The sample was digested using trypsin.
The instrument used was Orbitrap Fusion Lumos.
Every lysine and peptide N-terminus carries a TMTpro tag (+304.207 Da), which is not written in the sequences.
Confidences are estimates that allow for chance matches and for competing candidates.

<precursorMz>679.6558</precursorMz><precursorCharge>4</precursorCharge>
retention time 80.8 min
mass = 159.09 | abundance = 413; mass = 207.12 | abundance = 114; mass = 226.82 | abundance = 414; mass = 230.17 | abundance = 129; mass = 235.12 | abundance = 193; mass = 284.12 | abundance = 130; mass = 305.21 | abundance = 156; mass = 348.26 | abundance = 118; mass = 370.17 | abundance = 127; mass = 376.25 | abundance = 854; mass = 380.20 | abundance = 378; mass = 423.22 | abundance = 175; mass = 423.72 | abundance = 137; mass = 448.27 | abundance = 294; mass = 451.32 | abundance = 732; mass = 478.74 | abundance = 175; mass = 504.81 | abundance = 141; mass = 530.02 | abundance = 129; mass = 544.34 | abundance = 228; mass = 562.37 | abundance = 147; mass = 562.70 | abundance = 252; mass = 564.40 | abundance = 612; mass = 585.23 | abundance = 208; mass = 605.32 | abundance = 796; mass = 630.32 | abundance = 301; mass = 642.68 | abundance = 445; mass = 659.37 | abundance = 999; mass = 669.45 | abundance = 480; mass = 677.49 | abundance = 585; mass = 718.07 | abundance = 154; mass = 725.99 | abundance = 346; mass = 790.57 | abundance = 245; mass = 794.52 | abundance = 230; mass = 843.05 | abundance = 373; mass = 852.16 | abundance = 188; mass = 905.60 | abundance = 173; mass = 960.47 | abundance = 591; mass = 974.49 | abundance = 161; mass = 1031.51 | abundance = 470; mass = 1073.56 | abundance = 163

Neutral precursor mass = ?
2714.594 Da [(m/z − 1.00728) × 4].

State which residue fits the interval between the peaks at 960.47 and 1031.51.
Gap: 71.04 | Match: alanine (A) | Residue mass: 71.04

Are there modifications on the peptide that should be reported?
The answer is no.

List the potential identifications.
APADWDAPHIKDILIK, 0.99

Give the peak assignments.
159.09 = W immonium; 207.12 = int. PH-CO; 235.12 = int. PH; 284.12 = int. PAD; 305.21 = cleaved tag; 348.26 = a1; 376.25 = b1; 451.32 = y1; 530.02 = y8 3+; 544.34 = b3; 562.37 = y9 3+; 562.70 = y9 3+ M+1; 564.40 = y2; 585.23 = int. PADWD; 642.68 = b12 3+; 659.37 = b4; 669.45 = y6 2+; 677.49 = y3; 718.07 = b14 3+; 725.99 = y7 2+; 790.57 = y4; 794.52 = y8 2+; 843.05 = y9 2+; 905.60 = y5; 960.47 = b6; 1031.51 = b7

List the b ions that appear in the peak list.
b1, b3, b4, b6, b7, b12 and b14.

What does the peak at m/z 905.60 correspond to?
The peak at m/z 905.60 belongs to y5, i.e. the last 5 residues (DILIK), charge 1+.